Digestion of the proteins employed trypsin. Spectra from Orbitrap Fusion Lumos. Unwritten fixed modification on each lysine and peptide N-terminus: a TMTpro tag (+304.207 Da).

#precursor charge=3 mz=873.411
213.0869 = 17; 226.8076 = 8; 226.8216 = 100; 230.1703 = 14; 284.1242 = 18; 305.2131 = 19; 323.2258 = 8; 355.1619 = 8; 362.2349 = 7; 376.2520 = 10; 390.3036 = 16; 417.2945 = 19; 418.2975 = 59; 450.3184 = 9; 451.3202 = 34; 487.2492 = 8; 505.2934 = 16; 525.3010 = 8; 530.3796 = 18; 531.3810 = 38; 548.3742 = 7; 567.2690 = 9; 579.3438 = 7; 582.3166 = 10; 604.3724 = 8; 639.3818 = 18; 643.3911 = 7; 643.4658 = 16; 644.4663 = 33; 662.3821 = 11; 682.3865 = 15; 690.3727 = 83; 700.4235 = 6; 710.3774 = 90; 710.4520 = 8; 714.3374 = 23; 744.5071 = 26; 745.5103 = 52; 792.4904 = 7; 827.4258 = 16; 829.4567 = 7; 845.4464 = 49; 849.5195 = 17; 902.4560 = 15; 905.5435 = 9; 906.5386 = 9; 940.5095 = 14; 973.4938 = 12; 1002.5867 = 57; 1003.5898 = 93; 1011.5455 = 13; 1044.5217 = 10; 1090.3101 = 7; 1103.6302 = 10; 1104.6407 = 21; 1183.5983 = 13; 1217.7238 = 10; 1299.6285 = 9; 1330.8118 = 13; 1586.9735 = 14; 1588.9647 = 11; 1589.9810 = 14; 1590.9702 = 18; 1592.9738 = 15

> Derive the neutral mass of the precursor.
Neutral mass: 2617.211 Da; formula: (m/z − 1.00728) × 3.

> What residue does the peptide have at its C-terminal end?
Arginine (R)

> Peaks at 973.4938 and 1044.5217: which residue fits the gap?
It works out to 71.0279, which fits alanine (A) (residue mass 71.0371).

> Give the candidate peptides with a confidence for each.
AEGQPDAAM[+15.9949]EDGDALIFMNFR
Match confidence: secure, 99%
Lower-ranked matches: -

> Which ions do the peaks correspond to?
305.2131 (whole tag) | 376.2520 (b1) | 505.2934 (b2) | 567.2690 (y4) | 662.3821 (a4) | 690.3727 (b4) | 714.3374 (y5) | 827.4258 (y6) | 902.4560 (b6) | 940.5095 (y7) | 973.4938 (b7) | 1011.5455 (y8) | 1044.5217 (b8) | 1183.5983 (y10)

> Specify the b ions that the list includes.
b1, b2, b4, b6, b7 and b8.